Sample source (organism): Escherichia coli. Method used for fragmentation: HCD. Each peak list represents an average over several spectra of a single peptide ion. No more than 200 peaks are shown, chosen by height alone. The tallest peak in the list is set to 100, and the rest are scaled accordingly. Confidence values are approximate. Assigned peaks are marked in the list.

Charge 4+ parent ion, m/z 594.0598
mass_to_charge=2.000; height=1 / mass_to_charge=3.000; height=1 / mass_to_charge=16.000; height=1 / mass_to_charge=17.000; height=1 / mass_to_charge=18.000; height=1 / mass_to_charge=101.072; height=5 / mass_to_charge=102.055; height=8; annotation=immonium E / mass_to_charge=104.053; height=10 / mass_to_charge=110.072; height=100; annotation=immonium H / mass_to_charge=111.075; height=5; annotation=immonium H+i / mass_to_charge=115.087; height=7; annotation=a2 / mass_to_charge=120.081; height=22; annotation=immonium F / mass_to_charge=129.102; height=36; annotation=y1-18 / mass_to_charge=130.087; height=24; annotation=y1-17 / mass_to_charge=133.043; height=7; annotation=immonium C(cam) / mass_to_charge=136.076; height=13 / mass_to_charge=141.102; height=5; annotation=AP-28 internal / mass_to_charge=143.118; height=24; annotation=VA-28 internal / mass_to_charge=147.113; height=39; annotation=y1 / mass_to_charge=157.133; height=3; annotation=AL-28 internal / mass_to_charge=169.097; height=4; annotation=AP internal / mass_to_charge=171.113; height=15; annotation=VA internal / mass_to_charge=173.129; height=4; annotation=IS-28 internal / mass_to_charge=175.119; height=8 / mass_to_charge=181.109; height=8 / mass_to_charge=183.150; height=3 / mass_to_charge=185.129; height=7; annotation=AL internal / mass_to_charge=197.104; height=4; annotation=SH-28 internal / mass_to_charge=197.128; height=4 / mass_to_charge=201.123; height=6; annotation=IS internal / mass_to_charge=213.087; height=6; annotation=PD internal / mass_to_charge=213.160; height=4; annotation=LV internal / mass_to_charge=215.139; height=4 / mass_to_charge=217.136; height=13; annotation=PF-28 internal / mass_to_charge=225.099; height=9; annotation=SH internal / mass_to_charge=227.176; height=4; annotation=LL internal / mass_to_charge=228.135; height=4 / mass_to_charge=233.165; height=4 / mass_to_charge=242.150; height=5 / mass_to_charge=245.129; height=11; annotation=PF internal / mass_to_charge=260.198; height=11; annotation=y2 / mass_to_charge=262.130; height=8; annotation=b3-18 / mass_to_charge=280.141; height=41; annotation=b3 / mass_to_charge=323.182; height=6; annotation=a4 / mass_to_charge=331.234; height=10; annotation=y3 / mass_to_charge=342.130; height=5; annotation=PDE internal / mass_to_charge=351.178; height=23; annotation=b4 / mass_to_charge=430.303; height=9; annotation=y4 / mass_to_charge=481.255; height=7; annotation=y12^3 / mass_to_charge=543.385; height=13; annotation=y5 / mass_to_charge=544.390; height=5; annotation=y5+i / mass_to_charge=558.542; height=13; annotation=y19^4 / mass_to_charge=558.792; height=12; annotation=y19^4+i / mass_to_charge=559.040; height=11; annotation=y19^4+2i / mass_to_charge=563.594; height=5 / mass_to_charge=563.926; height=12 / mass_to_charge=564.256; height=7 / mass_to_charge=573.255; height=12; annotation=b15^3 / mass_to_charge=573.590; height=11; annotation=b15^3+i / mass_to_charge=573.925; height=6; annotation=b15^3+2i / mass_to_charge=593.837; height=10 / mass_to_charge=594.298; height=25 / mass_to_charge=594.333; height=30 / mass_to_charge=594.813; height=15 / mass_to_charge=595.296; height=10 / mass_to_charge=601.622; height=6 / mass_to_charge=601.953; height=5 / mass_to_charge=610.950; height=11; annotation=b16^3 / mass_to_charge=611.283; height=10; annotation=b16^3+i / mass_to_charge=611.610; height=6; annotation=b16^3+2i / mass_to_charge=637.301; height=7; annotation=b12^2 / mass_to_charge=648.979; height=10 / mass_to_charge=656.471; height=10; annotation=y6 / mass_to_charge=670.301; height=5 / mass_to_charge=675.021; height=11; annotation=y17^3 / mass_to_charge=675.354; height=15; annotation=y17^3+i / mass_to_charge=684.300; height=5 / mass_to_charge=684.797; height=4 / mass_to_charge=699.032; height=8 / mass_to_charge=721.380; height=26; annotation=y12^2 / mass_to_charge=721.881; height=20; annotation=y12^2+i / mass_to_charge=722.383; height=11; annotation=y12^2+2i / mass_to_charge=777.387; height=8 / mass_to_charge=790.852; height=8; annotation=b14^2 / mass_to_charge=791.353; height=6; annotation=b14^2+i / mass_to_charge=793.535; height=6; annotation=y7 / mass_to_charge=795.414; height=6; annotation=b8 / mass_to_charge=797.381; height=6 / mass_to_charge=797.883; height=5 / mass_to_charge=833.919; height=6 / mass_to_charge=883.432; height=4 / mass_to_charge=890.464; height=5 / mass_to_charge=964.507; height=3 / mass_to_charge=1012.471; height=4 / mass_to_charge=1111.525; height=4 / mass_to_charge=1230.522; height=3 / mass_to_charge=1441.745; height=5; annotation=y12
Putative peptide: AAHAPFISHPDEFC(cam)HLLVALK
Confidence: secure
PTMs: carbamidomethylation on C14
Elemental formula: C110H165N29O28S
Calculated monoisotopic mass: 2372.2100 Da
Cleavages seen: 13 of 20